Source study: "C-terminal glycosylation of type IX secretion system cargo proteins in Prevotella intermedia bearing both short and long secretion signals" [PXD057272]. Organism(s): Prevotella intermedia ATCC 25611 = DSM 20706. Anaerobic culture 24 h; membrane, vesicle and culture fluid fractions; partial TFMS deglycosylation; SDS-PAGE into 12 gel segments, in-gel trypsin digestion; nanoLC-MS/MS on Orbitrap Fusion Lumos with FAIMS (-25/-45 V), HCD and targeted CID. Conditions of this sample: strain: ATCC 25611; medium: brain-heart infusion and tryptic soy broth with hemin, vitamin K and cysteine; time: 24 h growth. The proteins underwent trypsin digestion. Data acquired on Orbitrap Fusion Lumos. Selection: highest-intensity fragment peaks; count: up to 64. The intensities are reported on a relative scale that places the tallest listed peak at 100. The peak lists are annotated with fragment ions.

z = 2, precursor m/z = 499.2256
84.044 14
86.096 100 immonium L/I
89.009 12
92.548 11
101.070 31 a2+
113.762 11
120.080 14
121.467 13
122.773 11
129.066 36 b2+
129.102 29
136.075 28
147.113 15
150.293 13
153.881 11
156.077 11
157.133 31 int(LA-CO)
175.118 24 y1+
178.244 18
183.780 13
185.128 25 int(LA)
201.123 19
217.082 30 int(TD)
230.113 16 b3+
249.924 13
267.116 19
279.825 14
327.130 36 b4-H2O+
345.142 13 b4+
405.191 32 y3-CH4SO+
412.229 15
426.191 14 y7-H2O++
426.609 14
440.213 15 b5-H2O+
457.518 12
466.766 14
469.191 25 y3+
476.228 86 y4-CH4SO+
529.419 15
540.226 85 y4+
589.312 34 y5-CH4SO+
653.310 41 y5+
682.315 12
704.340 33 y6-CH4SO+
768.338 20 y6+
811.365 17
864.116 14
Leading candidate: GATDLAM[Oxidation]M[Oxidation]R
How sure: 99%
Mods: oxidation on M7 and oxidation on M8
Matched intensity: 64%
Bonds covered: 6 of 8
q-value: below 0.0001
Measured neutral mass: 996.437 Da
Stretches of unproven order: G1-A2